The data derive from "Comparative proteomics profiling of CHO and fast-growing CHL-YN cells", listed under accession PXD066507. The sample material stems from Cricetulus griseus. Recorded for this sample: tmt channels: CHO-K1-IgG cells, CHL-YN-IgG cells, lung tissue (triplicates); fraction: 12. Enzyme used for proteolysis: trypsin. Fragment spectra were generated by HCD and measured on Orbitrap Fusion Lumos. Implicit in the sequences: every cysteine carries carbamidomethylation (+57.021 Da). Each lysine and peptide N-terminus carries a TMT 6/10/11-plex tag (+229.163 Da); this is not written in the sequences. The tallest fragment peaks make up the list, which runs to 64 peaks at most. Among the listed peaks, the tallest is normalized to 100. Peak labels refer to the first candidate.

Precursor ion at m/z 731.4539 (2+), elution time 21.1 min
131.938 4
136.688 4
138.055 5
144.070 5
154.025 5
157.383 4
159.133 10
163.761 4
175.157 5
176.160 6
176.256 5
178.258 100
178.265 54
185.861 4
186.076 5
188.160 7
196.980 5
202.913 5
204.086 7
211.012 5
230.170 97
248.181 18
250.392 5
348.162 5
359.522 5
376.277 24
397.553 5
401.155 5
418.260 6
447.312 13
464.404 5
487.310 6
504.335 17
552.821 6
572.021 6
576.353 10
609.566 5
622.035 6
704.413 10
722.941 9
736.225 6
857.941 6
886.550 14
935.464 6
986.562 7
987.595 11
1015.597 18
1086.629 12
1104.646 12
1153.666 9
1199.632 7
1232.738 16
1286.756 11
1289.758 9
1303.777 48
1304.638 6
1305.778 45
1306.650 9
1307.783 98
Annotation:
m/z 230.170: tag ion
m/z 376.277: y1+
m/z 447.312: y2+
m/z 576.353: y3+
m/z 704.413: y4+
m/z 722.941: prec-NH3++
m/z 886.550: b4+
m/z 987.595: a5+
m/z 1015.597: b5+
m/z 1086.629: b6+
Top hit: GNKQEAK, probability 0.90
Mods: only the fixed ones
Formula: C55[13C]12H115N14[15N]3O18
Theoretical neutral mass: 1460.8920 Da
Explained intensity: 25%
Backbone bonds with an ion: 4 of 6
Precursor neutral mass: 1460.893 Da